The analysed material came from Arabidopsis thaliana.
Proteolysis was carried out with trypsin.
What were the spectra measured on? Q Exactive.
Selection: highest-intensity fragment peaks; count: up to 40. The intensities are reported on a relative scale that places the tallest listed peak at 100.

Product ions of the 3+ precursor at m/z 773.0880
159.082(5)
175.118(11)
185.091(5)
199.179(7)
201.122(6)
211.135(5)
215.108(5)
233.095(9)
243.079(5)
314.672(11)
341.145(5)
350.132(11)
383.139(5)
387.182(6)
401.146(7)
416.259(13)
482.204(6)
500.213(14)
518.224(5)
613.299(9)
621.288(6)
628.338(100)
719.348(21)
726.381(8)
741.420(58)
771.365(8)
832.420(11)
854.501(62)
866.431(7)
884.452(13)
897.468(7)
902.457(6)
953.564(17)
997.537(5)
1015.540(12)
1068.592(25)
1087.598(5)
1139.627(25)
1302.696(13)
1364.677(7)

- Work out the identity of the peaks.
  175.118: y1, 416.259: y3, 628.338: y5, 314.672: y5++, 741.420: y6, 854.501: y7, 953.564: y8, 1068.592: y9, 1139.627: y10, 1302.696: y11, 518.224: b5, 902.457: b9, 1015.540: b10, 1364.677: b13, 243.079: b2-H2O, 401.146: b4-H2O, 500.213: b5-H2O, 613.299: b6-H2O, 726.381: b7-H2O, 884.452: b9-H2O, 997.537: b10-H2O, 233.095: a2, 201.122: internal LS, 341.145: internal PDQ, 350.132: internal YAD

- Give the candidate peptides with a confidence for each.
  EMASVLLSALYADVILPDQIR (confident, 99%)

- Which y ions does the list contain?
  y1, y3, y5, y6, y7, y8, y9, y10 and y11.

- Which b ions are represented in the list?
  b5, b9, b10 and b13.